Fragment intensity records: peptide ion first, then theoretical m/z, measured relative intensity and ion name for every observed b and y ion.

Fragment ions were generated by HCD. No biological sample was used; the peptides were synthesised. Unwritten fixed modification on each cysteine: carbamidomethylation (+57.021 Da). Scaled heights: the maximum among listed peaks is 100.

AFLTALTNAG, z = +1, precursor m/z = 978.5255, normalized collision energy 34
147.0764 (3) y2,
219.1128 (100) b2,
261.1194 (11) y3,
332.1969 (51) b3,
362.1670 (8) y4,
433.2445 (55) b4,
475.2511 (4) y5,
504.2816 (55) b5,
617.3657 (10) b6,
718.4134 (5) b7,
832.4564 (2) b8,
903.4935 (6) b9

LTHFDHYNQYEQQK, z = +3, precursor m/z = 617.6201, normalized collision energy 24
147.1128 (14) y1,
215.1390 (21) b2,
275.1714 (7) y2,
352.1979 (17) b3,
376.1797 (10) b6 2+,
403.2299 (7) y3,
457.7114 (14) b7 2+,
469.2223 (7) y7 2+,
514.7328 (21) b8 2+,
532.2725 (14) y4,
550.7540 (14) y8 2+,
578.7621 (34) b9 2+,
619.2834 (14) y9 2+,
660.2938 (10) b10 2+,
676.7969 (10) y10 2+,
695.3359 (31) y5,
724.8151 (17) b11 2+,
750.3311 (55) y11 2+,
751.3522 (34) b6,
788.8444 (10) b12 2+,
818.8606 (100) y12 2+,
823.3945 (17) y6,
852.8737 (10) b13 2+,
869.3844 (24) y13 2+,
914.4155 (7) b7,
937.4374 (28) y7,
1100.5007 (7) y8

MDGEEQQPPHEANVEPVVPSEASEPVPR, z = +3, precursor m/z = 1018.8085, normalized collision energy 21
272.1717 (3) y2,
433.1388 (3) b4,
468.2929 (5) y4,
534.7697 (29) y10 2+,
562.1813 (3) b5,
584.3038 (9) y11 2+,
682.3644 (52) y13 2+,
684.3675 (4) y6,
690.2399 (4) b6,
732.2964 (4) b13 2+,
746.8857 (6) y14 2+,
755.4046 (4) y7,
781.8306 (13) b14 2+,
818.2985 (23) b7,
846.3519 (56) b15 2+,
884.4472 (1) y8,
894.8783 (6) b16 2+,
944.4125 (25) b17 2+,
971.4792 (4) y9,
993.9467 (67) b18 2+,
1068.5320 (100) y10,
1070.5371 (10) y20 2+,
1119.0635 (32) y21 2+,
1167.6005 (11) y11,
1183.0928 (3) y22 2+,
1266.6688 (3) y12,
1311.6433 (1) y24 2+,
1363.7216 (28) y13,
1492.7642 (4) y14,
1562.6541 (4) b14,
1691.6965 (15) b15,
1986.8862 (4) b18

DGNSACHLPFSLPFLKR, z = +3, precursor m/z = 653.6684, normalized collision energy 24
173.0557 (4) b2,
175.1190 (5) y1,
287.0986 (6) b3,
330.7132 (50) y5 2+,
374.1306 (5) b4,
387.2552 (4) y6 2+,
416.2980 (2) y3,
428.1743 (2) b8 2+,
430.7713 (5) y7 2+,
445.1678 (2) b5,
476.7007 (4) b9 2+,
550.2349 (6) b10 2+,
552.8318 (13) y9 2+,
563.3664 (6) y4,
593.7509 (16) b11 2+,
609.3739 (3) y10 2+,
650.2930 (7) b12 2+,
660.4191 (100) y5,
677.9033 (5) y11 2+,
742.2573 (2) b7,
757.9186 (15) y12 2+,
773.5032 (5) y6,
793.4372 (16) y13 2+,
836.9532 (19) y14 2+,
855.3414 (13) b8,
860.5353 (10) y7,
893.9747 (5) y15 2+,
1007.6036 (3) y8,
1099.4625 (2) b10,
1104.6564 (7) y9,
1186.4946 (5) b11,
1299.5786 (8) b12

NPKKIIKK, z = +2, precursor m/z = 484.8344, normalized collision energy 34
147.1128 (93) y1,
212.1030 (10) b2,
275.2078 (37) y2,
340.1979 (10) b3,
379.2866 (22) y6 2+,
388.2918 (20) y3,
411.7816 (19) b7 2+,
427.8129 (100) y7 2+,
468.2929 (22) b4,
501.3759 (26) y4,
581.3770 (31) b5,
629.4709 (53) y5,
694.4610 (31) b6,
757.5658 (25) y6,
854.6186 (15) y7

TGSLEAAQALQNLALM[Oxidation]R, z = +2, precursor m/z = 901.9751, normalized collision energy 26
175.1190 (19) y1,
246.1084 (14) b3,
322.1544 (31) y2,
359.1925 (10) b4,
435.2384 (51) y3,
488.2351 (27) b5,
506.2755 (66) y4,
559.2722 (27) b6,
619.3596 (18) y5,
630.3093 (34) b7,
658.3612 (2) y12 2+,
722.8824 (3) y13 2+,
733.4025 (52) y6,
758.3679 (28) b8,
779.4245 (2) y14 2+,
829.4050 (45) b9,
861.4611 (80) y7,
942.4891 (24) b10,
974.5452 (92) y8,
1045.5823 (100) y9,
1070.5476 (11) b11,
1173.6409 (92) y10,
1184.5906 (8) b12,
1244.6780 (74) y11,
1297.6747 (18) b13,
1315.7151 (50) y12,
1368.7118 (10) b14,
1444.7577 (18) y13,
1481.7958 (2) b15